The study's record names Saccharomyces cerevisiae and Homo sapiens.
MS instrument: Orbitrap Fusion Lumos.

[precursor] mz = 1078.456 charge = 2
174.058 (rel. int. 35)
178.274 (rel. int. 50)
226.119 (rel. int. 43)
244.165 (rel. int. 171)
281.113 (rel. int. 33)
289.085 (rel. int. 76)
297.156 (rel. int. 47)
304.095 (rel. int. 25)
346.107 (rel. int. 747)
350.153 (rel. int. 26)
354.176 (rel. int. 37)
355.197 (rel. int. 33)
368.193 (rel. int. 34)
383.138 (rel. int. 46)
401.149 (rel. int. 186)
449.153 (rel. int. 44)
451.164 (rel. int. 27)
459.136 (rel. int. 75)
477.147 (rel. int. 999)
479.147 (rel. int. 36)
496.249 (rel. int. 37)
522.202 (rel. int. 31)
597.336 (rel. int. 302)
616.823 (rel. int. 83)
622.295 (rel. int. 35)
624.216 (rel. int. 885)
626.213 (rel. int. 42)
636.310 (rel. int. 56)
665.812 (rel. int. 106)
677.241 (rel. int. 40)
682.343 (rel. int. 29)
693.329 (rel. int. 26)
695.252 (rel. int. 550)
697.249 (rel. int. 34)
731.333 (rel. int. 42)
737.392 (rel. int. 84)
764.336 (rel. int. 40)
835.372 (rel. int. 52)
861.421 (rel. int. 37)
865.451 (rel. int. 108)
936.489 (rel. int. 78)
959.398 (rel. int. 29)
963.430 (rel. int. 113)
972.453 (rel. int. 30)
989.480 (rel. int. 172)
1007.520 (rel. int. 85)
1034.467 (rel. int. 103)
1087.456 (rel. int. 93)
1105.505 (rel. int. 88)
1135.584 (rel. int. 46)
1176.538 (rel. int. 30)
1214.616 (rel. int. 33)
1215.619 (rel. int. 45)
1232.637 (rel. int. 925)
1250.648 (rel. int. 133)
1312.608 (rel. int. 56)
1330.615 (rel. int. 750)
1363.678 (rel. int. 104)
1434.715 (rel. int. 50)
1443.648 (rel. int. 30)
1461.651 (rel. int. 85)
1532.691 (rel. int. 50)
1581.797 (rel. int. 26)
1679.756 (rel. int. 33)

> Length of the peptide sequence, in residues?
A total of 21 residues.

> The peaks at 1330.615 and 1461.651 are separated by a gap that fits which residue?
The step is 131.036; methionine (M) has residue mass 131.040 and matches it.

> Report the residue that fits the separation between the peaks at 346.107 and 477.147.
The separation is 131.040, consistent with methionine (M) at residue mass 131.040.

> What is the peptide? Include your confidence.
[Acetyl]-MDGMFAMPGAAAGAAS[Phospho]PQQPK (0.99)

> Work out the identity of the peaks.
| m/z | ion |
|---|---|
| 244.165 | y2 |
| 597.336 | y5 |
| 764.336 | y6 |
| 835.372 | y7 |
| 963.430 | y9 |
| 1034.467 | y10 |
| 1105.505 | y11 |
| 1176.538 | y12 |
| 1330.615 | y14 |
| 665.812 | y14(2+) |
| 1461.651 | y15 |
| 731.333 | y15(2+) |
| 1532.691 | y16 |
| 1679.756 | y17 |
| 174.058 | b1 |
| 289.085 | b2 |
| 346.107 | b3 |
| 477.147 | b4 |
| 624.216 | b5 |
| 695.252 | b6 |
| 355.197 | y3-NH3 |
| 737.392 | y7-H3PO4 |
| 865.451 | y9-H3PO4 |
| 936.489 | y10-H3PO4 |
| 1007.520 | y11-H3PO4 |
| 1135.584 | y13-H3PO4 |
| 1232.637 | y14-H3PO4 |
| 1312.608 | y14-H2O |
| 616.823 | y14-H3PO4(2+) |
| 1363.678 | y15-H3PO4 |
| 1443.648 | y15-H2O |
| 682.343 | y15-H3PO4(2+) |
| 1434.715 | y16-H3PO4 |
| 1581.797 | y17-H3PO4 |
| 459.136 | b4-H2O |
| 677.241 | b6-H2O |
| 449.153 | a4 |
| 226.119 | PQ internal |
| 297.156 | PGAA internal |
| 304.095 | DGM internal |
| 350.153 | MFA internal |
| 354.176 | PQQ internal |
| 368.193 | PGAAA internal |
| 451.164 | DGMF internal |

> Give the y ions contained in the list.
y2, y5, y6, y7, y9, y10, y11, y12, y14, y15, y16 and y17.